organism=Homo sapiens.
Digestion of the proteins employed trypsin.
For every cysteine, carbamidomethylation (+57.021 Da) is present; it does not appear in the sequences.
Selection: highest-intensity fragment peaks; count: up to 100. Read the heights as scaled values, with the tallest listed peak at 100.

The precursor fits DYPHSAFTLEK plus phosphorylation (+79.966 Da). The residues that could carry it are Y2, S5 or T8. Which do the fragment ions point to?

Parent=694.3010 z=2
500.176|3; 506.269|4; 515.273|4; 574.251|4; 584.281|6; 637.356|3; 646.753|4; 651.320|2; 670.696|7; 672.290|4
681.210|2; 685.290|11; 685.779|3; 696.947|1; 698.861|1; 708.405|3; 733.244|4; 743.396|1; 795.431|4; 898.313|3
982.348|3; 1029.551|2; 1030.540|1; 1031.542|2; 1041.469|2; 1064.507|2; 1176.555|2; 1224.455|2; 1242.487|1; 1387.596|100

The fragment evidence, y9 2+ at 515.273, y7 at 795.431 and y9 at 1029.551, agrees with Y2 but not with S5. Modification at Y2 explains y9 2+ at 515.273, y6 at 708.405 and y7 at 795.431; modification at T8 does not. The site of modification is Y2; the peptide is DY(ph)PHSAFTLEK.

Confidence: firm
Peak identities:
1387.596 → precursor
685.290 → precursor-H2O 2+
515.273 → y9 2+
506.269 → y9-H2O 2+
733.244 → b6-H2O
795.431 → y7
500.176 → b8 2+
708.405 → y6
685.779 → precursor-NH3 2+
637.356 → y5
898.313 → b7
1029.551 → y9